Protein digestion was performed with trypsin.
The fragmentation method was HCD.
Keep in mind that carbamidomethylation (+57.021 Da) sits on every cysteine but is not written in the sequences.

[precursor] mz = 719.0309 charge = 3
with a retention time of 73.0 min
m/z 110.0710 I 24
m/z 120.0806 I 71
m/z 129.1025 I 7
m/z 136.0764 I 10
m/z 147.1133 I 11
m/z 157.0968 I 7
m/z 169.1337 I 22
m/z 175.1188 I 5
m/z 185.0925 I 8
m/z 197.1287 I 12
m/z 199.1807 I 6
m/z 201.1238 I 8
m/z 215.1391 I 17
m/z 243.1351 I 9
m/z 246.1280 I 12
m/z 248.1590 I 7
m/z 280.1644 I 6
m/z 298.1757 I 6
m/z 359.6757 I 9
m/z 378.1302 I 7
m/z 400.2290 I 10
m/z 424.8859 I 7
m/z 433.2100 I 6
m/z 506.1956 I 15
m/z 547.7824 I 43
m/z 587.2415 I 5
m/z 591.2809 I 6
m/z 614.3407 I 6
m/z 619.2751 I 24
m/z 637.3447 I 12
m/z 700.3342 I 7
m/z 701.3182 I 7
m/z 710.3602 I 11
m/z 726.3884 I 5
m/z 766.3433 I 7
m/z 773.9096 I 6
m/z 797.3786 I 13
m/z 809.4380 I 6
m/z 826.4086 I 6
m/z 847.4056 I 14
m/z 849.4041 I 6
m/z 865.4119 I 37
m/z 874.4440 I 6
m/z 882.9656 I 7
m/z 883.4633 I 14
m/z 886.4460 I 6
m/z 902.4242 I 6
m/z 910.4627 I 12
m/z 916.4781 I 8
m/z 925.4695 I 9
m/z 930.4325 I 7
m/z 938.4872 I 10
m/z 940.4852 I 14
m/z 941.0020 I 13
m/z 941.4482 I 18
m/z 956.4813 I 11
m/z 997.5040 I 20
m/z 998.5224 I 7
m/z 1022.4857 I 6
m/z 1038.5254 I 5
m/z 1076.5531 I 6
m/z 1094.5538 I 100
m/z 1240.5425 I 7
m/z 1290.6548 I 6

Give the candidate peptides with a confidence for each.
TM(+15.99)EQIVFPVPSICEFLTK
How sure: 0.99

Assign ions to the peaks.
F immonium at 120.0806, y1-H2O at 129.1025, y1 at 147.1133, int. PV-CO at 169.1337, b2-CH4SO at 185.0925, int. PV at 197.1287, int. SI at 201.1238, int. LT at 215.1391, y2 at 248.1590, int. PSI-H2O at 280.1644, int. PSI at 298.1757, b3 at 378.1302, b4 at 506.1956, y9 2+ at 547.7824, a5 at 591.2809, b5 at 619.2751, y5 at 637.3447, b6-H2O at 700.3342, b6-NH3 at 701.3182, y12-H2O 2+ at 710.3602, y6 at 797.3786, b7-H2O at 847.4056, b7 at 865.4119, y7 at 910.4627, y8 at 997.5040, y9-H2O at 1076.5531, y9 at 1094.5538, y11 at 1290.6548

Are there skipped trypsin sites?
None.

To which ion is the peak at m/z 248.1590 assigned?
That's y2 at m/z 248.1590, in other words the last 2 residues (TK), charge 1+.

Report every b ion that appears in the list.
b3, b4, b5 and b7.